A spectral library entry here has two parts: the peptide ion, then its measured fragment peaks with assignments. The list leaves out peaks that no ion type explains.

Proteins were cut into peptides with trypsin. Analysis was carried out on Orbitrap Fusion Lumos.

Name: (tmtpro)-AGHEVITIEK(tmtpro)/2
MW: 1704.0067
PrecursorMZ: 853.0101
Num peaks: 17
305.214 36 tag ion
376.251 39 b1+
451.320 66 y1+
497.782 20 b7-H2O++
570.333 27 b3+
580.363 51 y2+
693.444 29 y3+
699.376 76 b4+
794.490 82 y4+
798.443 100 b5+
907.578 56 y5+
911.530 88 b6+
994.569 30 b7-H2O+
1006.645 40 y6+
1012.574 43 b7+
1107.645 32 b8-H2O+
1254.705 38 b9+
Confidence in the match: 0.99